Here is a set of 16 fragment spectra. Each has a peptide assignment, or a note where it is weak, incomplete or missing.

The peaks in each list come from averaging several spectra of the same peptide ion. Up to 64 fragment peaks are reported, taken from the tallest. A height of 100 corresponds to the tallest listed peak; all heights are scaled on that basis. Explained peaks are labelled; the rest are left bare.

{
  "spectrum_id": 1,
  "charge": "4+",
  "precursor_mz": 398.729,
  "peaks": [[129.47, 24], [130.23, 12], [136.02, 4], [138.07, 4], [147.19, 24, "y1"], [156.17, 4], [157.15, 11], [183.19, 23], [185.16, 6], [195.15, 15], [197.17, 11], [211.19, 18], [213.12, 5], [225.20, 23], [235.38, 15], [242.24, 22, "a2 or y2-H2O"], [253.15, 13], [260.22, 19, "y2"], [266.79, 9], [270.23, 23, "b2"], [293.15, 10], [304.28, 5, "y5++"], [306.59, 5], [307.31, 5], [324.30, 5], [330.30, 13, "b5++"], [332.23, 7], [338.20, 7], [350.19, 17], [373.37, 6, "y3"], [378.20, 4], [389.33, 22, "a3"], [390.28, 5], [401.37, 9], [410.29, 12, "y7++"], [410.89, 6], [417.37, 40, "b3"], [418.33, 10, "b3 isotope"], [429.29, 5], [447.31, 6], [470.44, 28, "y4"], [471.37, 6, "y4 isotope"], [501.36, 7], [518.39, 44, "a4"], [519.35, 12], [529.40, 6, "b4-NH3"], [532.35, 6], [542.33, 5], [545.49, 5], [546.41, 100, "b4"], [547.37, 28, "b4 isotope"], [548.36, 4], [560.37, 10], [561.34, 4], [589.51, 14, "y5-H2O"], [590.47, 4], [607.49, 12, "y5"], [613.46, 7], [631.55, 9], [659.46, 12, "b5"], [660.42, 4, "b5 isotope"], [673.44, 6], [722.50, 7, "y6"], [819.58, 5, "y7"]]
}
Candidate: RIFEINPDHPIIK, near certain
Matched intensity: 56%

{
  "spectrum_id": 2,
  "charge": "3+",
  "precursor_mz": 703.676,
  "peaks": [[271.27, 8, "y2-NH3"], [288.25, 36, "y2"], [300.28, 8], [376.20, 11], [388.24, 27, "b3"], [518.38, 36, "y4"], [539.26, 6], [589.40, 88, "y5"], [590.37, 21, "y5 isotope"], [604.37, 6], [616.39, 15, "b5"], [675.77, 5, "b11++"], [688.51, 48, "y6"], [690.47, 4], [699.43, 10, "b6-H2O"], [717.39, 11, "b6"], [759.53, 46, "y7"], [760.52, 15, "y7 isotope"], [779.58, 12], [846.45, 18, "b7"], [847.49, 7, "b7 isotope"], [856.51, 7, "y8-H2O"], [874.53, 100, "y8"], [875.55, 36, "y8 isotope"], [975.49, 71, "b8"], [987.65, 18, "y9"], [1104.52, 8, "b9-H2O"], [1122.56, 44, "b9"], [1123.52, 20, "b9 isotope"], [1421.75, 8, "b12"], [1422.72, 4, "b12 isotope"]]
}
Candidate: SHYLN(deam)TEEFIDAVATELR, near certain
Matched intensity: 94%

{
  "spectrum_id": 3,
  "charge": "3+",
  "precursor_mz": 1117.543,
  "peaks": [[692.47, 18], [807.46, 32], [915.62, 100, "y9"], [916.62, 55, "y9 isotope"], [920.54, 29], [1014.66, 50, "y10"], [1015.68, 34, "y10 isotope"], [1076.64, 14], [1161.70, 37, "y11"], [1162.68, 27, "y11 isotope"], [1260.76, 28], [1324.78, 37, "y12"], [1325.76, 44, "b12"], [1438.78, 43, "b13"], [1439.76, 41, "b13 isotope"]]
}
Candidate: SFQGVLDGKYDDLPEQSFYM(ox)VGGIEEVIAK, toss-up

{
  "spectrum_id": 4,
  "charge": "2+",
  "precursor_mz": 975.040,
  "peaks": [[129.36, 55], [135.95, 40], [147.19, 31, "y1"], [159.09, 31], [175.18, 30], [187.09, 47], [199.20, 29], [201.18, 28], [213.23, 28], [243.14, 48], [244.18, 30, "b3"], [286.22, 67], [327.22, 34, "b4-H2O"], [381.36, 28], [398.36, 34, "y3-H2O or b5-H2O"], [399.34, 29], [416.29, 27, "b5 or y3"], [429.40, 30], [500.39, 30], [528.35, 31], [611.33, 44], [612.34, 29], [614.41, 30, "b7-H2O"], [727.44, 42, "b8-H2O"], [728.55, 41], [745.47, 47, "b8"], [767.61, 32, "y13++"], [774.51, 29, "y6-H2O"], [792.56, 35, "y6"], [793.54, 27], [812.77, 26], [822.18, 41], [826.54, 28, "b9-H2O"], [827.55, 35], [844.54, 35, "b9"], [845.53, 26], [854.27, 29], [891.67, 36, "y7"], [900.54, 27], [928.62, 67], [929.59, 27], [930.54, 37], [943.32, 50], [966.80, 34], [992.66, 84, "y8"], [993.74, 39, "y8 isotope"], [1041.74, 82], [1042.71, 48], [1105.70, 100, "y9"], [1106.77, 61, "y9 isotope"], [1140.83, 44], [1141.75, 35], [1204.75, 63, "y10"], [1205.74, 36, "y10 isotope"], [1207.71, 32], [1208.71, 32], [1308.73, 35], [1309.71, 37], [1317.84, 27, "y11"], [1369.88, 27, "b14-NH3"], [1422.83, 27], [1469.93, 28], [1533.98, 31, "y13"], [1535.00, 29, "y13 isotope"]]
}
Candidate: SGVTATDLVLTVTQM(ox)LRK, near certain
Matched intensity: 39%

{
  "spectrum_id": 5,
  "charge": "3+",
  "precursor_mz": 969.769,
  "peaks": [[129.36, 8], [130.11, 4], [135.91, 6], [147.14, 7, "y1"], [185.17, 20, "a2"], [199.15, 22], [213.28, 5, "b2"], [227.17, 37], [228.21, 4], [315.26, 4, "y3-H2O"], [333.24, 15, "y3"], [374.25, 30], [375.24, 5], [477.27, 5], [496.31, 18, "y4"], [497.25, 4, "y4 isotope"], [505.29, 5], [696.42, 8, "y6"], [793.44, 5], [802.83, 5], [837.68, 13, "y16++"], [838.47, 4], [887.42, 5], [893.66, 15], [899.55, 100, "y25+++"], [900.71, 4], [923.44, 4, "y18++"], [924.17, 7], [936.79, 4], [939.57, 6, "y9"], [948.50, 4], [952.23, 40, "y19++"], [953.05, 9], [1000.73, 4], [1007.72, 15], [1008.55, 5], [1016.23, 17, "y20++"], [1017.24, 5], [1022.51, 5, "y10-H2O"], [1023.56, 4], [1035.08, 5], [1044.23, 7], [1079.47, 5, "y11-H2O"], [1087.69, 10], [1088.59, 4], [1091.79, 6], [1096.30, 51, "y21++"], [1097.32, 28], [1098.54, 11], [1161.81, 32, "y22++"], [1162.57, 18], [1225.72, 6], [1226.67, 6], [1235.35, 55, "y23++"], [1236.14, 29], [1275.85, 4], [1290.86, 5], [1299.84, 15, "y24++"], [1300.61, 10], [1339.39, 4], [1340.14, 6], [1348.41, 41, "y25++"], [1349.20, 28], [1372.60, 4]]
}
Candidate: VIPEFMC(cam)QGGDFTRGN(deam)GTGGESIYGEK, near certain
Matched intensity: 53%

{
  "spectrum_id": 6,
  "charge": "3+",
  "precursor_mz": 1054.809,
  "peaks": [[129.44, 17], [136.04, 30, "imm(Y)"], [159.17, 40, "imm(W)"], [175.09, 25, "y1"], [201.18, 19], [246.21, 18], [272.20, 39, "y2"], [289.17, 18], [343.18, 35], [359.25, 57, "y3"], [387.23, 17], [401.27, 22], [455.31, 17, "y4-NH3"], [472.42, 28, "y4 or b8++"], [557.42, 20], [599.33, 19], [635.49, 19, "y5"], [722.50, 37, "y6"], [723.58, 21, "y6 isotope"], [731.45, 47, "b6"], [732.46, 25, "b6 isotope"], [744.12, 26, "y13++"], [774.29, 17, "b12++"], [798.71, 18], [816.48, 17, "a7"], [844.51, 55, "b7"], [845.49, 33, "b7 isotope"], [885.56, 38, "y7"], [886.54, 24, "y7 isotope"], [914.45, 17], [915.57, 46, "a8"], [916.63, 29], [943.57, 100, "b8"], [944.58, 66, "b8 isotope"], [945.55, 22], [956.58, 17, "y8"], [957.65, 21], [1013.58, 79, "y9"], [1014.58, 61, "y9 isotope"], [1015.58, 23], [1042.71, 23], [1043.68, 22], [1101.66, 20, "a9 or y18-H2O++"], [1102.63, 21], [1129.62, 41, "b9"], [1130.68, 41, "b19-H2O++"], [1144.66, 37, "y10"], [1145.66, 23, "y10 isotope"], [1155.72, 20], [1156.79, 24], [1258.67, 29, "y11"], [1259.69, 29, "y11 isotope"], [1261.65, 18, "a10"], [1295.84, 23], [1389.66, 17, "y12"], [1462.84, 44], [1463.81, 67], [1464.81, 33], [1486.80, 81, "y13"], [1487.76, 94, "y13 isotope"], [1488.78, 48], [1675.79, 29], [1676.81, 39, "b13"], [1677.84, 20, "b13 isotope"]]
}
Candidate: RYPNAEIVWC(cam)Q(deam)EEPMNMGAYSYISPR, likely; else RYPNAEIVWC(cam)QEEPMN(deam)MGAYSYISPR, long shot; else RYPN(deam)AEIVWC(cam)QEEPMNMGAYSYISPR, long shot

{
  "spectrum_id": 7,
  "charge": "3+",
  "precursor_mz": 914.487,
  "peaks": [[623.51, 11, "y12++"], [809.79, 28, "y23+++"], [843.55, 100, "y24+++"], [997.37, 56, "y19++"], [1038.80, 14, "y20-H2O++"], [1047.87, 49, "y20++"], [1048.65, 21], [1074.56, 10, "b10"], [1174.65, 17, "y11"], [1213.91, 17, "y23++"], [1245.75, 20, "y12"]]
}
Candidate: TITGFQTHSTPVLLAAGERAELATEK, toss-up

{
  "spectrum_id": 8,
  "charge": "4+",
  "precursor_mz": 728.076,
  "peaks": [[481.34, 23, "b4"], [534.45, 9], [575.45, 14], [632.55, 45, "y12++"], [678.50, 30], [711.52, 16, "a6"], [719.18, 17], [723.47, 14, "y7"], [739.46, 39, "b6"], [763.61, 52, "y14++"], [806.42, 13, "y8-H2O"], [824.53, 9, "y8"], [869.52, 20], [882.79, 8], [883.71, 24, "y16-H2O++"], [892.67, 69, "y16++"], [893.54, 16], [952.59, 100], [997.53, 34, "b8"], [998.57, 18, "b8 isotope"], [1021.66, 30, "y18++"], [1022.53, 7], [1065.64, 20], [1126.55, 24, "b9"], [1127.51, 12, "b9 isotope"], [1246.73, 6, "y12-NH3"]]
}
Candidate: RPVQEEEEEEEDFPRDATDFATGGR, very likely
Matched intensity: 64%

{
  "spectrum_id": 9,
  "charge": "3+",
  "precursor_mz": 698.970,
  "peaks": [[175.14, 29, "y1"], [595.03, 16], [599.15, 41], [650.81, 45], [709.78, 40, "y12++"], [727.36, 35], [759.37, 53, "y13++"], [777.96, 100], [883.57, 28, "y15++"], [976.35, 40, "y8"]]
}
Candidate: TNNFTVSAM(ox)HGDM(ox)PQQER, very likely
Matched intensity: 45%

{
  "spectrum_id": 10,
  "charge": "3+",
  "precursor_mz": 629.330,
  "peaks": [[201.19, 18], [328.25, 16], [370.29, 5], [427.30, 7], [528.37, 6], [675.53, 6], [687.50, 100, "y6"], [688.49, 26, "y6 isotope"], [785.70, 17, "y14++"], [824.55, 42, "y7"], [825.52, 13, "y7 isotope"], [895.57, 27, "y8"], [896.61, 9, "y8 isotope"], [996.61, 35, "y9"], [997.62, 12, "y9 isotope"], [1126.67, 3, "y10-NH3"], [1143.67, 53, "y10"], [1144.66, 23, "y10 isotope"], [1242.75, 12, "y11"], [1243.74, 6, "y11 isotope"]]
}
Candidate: SQTVDLVFTAHPTQSVR, very likely
Matched intensity: 87%

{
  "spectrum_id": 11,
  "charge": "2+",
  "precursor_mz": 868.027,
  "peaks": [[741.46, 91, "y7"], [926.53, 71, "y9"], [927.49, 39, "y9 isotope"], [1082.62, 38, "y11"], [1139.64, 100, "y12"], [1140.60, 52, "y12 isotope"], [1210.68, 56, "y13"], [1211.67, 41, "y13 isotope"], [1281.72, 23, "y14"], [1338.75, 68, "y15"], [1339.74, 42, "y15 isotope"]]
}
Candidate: VAILGAAGGVGQPLSLLAK, very likely
Matched intensity: 100%

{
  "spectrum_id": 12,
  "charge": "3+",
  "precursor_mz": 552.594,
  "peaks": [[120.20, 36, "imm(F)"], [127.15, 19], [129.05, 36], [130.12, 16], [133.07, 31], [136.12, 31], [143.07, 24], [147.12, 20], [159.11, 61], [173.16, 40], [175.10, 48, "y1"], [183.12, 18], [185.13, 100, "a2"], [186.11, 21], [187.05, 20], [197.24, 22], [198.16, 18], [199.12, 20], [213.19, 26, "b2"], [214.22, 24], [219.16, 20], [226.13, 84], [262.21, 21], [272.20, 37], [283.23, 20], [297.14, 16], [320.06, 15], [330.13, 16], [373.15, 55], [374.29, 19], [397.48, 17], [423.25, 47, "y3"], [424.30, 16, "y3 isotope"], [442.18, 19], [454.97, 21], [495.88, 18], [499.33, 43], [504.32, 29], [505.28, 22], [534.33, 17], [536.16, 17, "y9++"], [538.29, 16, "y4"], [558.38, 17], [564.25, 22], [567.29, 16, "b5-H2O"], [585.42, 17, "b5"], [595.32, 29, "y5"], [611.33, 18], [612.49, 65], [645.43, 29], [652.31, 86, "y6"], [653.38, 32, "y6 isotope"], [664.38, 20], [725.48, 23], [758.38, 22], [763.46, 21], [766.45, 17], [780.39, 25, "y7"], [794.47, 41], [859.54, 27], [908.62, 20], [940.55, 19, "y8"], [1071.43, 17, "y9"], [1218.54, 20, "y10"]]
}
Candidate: VIPQFMC(cam)QGGDFTR, near certain
Matched intensity: 31%

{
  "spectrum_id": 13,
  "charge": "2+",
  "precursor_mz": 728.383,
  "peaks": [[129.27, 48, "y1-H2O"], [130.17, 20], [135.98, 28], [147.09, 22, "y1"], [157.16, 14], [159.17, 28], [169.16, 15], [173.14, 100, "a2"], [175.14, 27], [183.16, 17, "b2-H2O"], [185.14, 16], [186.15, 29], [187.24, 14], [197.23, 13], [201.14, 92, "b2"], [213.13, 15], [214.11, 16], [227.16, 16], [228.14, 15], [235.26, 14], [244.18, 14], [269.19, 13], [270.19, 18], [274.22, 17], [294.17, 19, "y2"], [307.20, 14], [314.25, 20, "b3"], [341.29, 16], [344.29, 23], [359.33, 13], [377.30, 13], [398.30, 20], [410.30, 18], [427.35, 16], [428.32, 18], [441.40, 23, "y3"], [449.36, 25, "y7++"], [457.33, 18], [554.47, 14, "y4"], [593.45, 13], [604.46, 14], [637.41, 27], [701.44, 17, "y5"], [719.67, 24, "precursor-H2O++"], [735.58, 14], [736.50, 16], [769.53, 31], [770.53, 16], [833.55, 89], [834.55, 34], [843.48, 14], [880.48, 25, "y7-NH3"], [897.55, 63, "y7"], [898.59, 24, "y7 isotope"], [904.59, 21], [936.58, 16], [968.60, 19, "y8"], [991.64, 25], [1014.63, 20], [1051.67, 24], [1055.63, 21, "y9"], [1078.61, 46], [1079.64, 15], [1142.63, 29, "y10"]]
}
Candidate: SLISSAPVM(ox)LFM(ox)K, near certain
Matched intensity: 39%

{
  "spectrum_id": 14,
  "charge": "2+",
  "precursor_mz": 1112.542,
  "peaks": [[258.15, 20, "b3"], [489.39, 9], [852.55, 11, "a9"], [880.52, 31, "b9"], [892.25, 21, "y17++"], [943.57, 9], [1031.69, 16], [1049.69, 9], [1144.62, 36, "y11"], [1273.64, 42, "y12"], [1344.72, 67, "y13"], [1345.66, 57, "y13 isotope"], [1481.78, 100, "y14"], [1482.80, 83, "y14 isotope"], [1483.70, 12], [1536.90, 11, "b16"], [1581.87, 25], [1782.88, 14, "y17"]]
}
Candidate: SLGALAMVHAENGDAVAEGQQR, very likely
Matched intensity: 86%

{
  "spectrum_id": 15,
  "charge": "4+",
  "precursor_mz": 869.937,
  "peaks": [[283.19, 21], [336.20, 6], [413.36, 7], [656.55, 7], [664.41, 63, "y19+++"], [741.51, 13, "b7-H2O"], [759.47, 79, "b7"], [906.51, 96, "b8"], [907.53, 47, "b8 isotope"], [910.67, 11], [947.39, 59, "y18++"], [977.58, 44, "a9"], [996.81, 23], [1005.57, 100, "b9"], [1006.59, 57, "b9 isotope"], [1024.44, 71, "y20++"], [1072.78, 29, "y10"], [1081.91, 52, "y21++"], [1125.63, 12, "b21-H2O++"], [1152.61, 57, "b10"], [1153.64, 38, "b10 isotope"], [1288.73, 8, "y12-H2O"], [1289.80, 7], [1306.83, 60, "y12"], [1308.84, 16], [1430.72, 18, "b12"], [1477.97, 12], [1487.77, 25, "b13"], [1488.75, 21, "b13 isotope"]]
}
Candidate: RTEGGEEFVFYDGPPFATGLPHYGHILAGTIK, very likely
Matched intensity: 90%

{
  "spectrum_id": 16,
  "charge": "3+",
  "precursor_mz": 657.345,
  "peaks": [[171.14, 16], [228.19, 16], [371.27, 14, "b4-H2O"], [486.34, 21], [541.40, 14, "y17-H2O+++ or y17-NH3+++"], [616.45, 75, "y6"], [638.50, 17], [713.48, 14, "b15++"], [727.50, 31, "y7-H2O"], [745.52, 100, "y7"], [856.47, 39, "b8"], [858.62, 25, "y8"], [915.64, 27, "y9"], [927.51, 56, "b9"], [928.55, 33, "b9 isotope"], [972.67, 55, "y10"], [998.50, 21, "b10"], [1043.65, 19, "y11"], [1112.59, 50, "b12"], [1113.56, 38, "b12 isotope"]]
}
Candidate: SMIGHC(cam)LGAAGGLEAIATIK, very likely
Matched intensity: 90%

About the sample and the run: The sample originates from Zea mays. Fragmentation technique: HCD. Fragments were measured at unit resolution, so match them within 0.5 m/z.